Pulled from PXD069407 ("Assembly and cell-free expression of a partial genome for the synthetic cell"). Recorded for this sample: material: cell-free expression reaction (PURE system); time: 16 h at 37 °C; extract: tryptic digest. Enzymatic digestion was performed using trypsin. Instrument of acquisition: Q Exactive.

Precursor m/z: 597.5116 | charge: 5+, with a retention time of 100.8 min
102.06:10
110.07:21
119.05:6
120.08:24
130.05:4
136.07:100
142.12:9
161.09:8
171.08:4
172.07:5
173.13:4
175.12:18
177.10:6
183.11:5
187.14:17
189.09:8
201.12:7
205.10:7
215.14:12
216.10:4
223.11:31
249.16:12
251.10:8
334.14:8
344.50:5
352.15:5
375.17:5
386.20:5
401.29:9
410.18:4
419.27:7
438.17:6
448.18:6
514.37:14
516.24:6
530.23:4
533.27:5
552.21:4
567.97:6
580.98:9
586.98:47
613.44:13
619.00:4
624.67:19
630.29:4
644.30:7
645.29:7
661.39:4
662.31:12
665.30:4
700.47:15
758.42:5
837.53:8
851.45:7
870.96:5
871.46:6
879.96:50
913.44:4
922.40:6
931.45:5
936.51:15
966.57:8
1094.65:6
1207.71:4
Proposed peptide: LTNGFEVTSYIGGEGHNLQEHSVILIR
Reliability: 0.99
Mods: none; Molecular formula: C132H207N37O42; Monoisotopic mass: 2982.5199 Da; Precursor mass error: +0.6 ppm; Share of listed intensity explained: 87%; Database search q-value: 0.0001; Source protein: Small ribosomal subunit protein uS12 (rpsL, P0A7S5); Position in protein: 57-83; Stretches of unproven order: L1-T2, N3-G4, V7-Y10, G13-E14, G15-H16, L18-Q19
Assigned peaks:
102.06: imm E
110.07: imm H
120.08: imm F
136.07: imm Y
161.09: int(TS-CO)
171.08: int(TS-H2O)
172.07: int(NG)
173.13: int(VT-CO)
175.12: y1
177.10: int(GF-CO)
183.11: int(VT-H2O)
187.14: a2
189.09: int(TS)
201.12: int(VT)
205.10: int(GF)
215.14: b2
216.10: int(TN)
223.11: int(SY-CO)
251.10: int(SY)
334.14: int(GFE)
352.15: int(TSY)
386.20: b4
401.29: y3
419.27: y7++
438.17: int(EGHN)
448.18: int(NGFE)
514.37: y4
516.24: b5-NH3
533.27: b5
567.97: y15+++
586.98: y16+++
613.44: y5
624.67: y17+++
644.30: b6-H2O
645.29: b6-NH3
661.39: y11++
662.31: b6
700.47: y6
758.42: y13++
837.53: y7
851.45: y15++
870.96: y16-H2O++
871.46: y16-NH3++
879.96: y16++
931.45: b9-H2O
936.51: y17++
966.57: y8
1207.71: y10